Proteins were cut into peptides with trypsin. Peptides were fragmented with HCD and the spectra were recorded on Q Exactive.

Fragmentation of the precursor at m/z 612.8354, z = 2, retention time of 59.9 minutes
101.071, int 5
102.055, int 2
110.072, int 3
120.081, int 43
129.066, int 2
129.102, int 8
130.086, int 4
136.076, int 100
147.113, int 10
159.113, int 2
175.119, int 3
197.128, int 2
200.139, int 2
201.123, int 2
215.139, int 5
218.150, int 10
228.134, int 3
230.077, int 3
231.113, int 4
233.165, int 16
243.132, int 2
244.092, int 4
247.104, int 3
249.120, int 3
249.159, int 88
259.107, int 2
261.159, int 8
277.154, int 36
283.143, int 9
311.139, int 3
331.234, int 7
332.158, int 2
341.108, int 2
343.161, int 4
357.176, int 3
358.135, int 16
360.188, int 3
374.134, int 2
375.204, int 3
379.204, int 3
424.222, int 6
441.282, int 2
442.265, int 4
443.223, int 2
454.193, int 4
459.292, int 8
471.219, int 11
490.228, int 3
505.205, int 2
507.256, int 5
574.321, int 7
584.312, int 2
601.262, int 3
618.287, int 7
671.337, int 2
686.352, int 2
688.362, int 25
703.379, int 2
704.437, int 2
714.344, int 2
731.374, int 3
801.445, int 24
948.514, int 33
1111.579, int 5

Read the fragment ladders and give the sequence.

Converting the precursor at m/z 612.8354 (2+) to neutral mass gives 1223.656 Da.

y series from the C-terminal end, starting value H2O + H+ (19.018):
y1 147.113: +128.095 = K
y2 218.150: +71.037 = A
y3 331.234: +113.084 = L/I
y4 459.292: +128.058 = Q
y5 574.321: +115.029 = D
y6 688.362: +114.041 = N
y7 801.445: +113.083 = L/I
y8 948.514: +147.069 = F
y9 1111.579: +163.065 = Y
Intact peptide (MH+) less the final y ion: 113.08 = L/I

b fragments, read from the N-terminus, starting with one proton (1.007):
b2 277.154: +276.147 = a mass that would fit L/I + Y
b3 424.222: +147.068 = F

We match the spectrum to LYFLNDQIAK, calculated mass 1223.655 Da. The steps do not tell L from I, so the letters chosen there are not shown by the ladders.

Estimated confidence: very high, 99%
Matched peaks: 101.071 -> immonium Q, 120.081 -> immonium F, 129.102 -> y1-H2O+, 130.086 -> y1-NH3+, 136.076 -> immonium Y, 147.113 -> y1+, 200.139 -> y2-H2O+, 201.123 -> y2-NH3+, 218.150 -> y2+, 228.134 -> int LN, 230.077 -> int ND, 233.165 -> int FL-CO, 244.092 -> int DQ, 249.159 -> a2+, 261.159 -> int FL, 277.154 -> b2+, 283.143 -> int YF-CO, 311.139 -> int YF, 331.234 -> y3+, 343.161 -> int LND, 357.176 -> int DQI, 358.135 -> int NDQ, 375.204 -> int FLN, 424.222 -> b3+, 441.282 -> y4-H2O+, 442.265 -> y4-NH3+, 459.292 -> y4+, 471.219 -> int LNDQ, 490.228 -> int FLND, 574.321 -> y5+, 671.337 -> y6-NH3+, 688.362 -> y6+, 801.445 -> y7+, 948.514 -> y8+, 1111.579 -> y9+